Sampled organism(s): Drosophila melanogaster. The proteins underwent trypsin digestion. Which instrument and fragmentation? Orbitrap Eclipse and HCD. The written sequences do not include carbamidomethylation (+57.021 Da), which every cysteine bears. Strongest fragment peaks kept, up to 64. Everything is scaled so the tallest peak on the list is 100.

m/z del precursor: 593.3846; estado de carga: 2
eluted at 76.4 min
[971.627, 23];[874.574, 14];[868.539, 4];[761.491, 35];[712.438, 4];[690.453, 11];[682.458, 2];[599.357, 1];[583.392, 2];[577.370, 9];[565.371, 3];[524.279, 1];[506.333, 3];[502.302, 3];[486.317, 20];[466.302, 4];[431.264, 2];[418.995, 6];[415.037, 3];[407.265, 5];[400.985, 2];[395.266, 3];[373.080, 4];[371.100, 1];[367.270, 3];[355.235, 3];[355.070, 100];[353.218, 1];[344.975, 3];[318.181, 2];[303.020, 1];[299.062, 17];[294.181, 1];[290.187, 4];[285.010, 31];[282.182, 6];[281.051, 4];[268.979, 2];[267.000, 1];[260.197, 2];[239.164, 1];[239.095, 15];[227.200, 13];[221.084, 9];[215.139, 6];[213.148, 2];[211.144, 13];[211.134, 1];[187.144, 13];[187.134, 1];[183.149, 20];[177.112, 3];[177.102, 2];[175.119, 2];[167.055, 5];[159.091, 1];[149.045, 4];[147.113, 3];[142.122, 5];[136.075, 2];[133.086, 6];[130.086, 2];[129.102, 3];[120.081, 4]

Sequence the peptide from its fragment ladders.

The precursor's neutral mass is 1184.755 Da, given m/z 593.3846 and charge 2+.

From the C-terminus, the y series, with water plus one proton (19.018) as its origin:
y1 147.113: +128.095 = K
y2 260.197: +113.084 = L/I
y3 407.265: +147.068 = F
y4 506.333: +99.068 = V
y5 577.370: +71.037 = A
y6 690.453: +113.083 = L/I
y7 761.491: +71.038 = A
y8 874.574: +113.083 = L/I
y9 971.627: +97.053 = P
From the last y ion up to MH+: 214.13 = a gap, perhaps L/I + T

Putting the steps together: [214.13 Da]PLALAVFLK. This is not a full sequence. Any L could be I.

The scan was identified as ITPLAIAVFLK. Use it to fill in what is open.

214.13 = IT (calculated 214.132)
Whole peptide: calculated 1184.753 Da, measured 1184.755.

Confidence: secure
Annotation: 147.113 y1; 260.197 y2; 407.265 y3; 506.333 y4; 577.370 y5; 690.453 y6; 761.491 y7; 874.574 y8; 971.627 y9; 486.317 y9(2+); 215.139 b2; 129.102 y1-H2O; 130.086 y1-NH3; 294.181 b3-H2O; 187.144 a2; 282.182 int. PLA; 318.181 int. AVF; 355.235 int. AIAV; 395.266 int. PLAI; 431.264 int. IAVF; 466.302 int. PLAIA; 565.371 int. PLAIAV; 120.081 immonium F